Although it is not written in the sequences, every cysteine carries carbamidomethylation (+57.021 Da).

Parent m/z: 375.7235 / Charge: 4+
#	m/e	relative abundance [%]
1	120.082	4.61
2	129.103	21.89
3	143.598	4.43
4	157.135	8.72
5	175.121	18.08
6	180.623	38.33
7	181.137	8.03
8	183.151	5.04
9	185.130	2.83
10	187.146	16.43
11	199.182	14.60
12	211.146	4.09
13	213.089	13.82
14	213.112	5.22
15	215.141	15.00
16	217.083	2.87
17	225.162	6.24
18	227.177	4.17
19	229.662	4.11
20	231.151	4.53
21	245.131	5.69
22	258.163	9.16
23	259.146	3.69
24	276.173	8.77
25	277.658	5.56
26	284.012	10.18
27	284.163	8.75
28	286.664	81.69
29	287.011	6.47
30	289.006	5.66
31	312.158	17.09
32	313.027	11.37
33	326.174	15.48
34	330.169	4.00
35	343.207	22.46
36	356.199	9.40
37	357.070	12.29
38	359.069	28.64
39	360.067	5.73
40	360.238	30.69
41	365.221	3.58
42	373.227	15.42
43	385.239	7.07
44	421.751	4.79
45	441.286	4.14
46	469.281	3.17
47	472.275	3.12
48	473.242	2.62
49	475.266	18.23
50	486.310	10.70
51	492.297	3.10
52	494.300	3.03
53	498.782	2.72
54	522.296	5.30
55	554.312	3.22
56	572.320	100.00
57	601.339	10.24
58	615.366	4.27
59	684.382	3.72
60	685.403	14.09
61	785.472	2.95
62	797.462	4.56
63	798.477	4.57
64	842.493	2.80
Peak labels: y1 +R at 175.12, y3 +GK at 360.24, y3++ at 180.62, y4 +D at 475.27, y5 +P at 572.32, y5++ at 286.66, y6 +I at 685.40, y6++ at 343.21, b2 +KF at 276.17, b3 +P at 373.23, b4 +L at 486.31, b5 +D at 601.34, y2-NH3++ at 143.60, y5-H2O at 554.31, y5-H2O++ at 277.66, y9-H2O++ at 498.78, b2-H2O at 258.16, b2-NH3 at 259.15, b3-NH3 at 356.20, b4-NH3 at 469.28, b6-H2O at 684.38, b7-H2O at 797.46, int PL-CO at 183.15, int TL-CO at 187.15, int LI-CO at 199.18, int PL at 211.15, int PD at 213.09, int TL at 215.14, int DT at 217.08, int LI at 227.18, int FP at 245.13, int LDT-H2O at 312.16, int PLD at 326.17, int LDT at 330.17, int FPLD at 473.24, imm F at 120.08
Peptide: KFPLDTLIPDGKR - 99%
Explained intensity: 73%
Cleavages seen: 9 of 12
Species: Homo sapiens
Order not shown by the fragments: K1-F2, T6-L7, G11-K12

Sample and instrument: Sampled organism(s): Homo sapiens. Peptides were generated by digestion with trypsin. Fragmentation = HCD.